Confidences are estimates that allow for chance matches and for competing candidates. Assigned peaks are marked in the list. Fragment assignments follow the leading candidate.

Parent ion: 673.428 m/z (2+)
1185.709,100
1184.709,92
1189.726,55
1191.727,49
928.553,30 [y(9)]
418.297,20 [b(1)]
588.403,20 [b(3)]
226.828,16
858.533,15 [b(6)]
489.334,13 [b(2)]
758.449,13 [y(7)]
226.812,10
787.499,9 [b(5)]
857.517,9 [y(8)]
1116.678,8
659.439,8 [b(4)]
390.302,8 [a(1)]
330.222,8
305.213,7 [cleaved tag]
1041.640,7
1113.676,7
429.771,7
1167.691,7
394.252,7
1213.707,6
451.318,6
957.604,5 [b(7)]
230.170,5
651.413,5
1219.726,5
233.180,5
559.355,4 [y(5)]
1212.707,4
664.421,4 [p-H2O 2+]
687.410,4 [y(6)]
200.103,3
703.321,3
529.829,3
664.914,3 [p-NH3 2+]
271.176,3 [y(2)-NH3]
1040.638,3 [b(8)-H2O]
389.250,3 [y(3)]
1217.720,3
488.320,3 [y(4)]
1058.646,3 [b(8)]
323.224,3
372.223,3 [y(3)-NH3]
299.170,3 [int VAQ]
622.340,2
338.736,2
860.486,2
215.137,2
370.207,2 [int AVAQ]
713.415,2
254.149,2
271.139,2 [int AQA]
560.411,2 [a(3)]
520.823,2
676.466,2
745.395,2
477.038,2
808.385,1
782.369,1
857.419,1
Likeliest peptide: (tmtpro)-LAVAQAVTLR
Reliability: confident
Molecular formula: C54[13C]7H109N15[15N]2O16
Monoisotopic mass: 1344.8414 Da
Bonds covered: 8 of 9
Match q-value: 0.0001
Protein's organism: Bdellovibrio bacteriovorus
Stretches of unproven order: L9-R10

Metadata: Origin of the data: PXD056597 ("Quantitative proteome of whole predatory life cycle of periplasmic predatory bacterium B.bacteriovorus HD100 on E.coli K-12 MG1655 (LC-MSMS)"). The sample was prepared from Bdellovibrio bacteriovorus HD100. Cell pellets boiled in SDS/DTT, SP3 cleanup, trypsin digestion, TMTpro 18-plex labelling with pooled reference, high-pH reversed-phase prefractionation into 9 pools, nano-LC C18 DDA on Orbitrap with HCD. Experimental condition: strain: HD100 and K-12 MG1655; material: cell pellet; genotype: wild type; medium: Ca/HEPES buffer. Protease: trypsin. MS used: Orbitrap Fusion Lumos.